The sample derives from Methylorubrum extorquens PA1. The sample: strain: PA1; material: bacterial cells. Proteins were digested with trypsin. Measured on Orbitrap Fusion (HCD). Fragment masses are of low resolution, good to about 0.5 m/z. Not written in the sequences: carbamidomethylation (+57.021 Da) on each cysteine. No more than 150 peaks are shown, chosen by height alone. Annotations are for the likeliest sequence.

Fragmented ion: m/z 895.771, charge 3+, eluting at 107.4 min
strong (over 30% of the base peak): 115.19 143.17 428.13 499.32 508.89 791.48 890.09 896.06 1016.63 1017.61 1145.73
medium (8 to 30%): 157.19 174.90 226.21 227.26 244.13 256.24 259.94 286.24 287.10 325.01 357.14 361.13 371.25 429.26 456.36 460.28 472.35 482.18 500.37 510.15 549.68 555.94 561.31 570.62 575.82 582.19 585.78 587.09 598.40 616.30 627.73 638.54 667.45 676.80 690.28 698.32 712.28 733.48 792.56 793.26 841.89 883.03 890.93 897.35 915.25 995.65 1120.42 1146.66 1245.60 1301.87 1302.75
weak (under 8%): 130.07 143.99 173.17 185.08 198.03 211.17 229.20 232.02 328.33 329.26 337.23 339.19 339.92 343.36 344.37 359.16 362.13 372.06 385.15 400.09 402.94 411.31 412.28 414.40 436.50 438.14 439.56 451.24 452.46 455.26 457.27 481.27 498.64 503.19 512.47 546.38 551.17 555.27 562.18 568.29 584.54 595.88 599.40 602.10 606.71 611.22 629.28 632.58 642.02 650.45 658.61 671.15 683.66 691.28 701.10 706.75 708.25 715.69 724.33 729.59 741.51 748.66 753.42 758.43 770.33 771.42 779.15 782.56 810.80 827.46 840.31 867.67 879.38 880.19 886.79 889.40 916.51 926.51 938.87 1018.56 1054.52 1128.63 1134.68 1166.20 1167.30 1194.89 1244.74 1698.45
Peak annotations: b5 499.32 | b4 428.13 | y8 1016.63 | parent-18^3 890.09 | y8 isotope 1017.61 | y9 1145.73 | y8^2 508.89 | a1 115.19 | b1 143.17 | y6 791.48 | y2 361.13 | y9 isotope 1146.66 | b6 598.40 | b5 isotope 500.37 | y4 561.31 | b2 256.24 | y3 460.28 | b4 isotope 429.26 | b3 371.25 | y1-18 157.19 | y6 isotope 792.56 | y16^2 915.25 | y5 690.28 | y2 isotope 362.13 | b6 isotope 599.40 | y9-17 1128.63 | b5-18 481.27 | y10 1244.74 | b7 758.43 | y4 isotope 562.18
Match: [Carbamyl]-VLDGAVCVLDGNQGVEPQTETVWR
Confidence in the match: 90%
Modifications: carbamylation on the N-terminus
Monoisotopic mass: 2684.2864 Da
Matched intensity: 45%
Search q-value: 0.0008
Source protein: Elongation factor G (fusA, A9W4P8)
Residues: 98-121
Organism: Methylorubrum extorquens
Stretches of unproven order: L9-G14, P17-Q18, W23-R24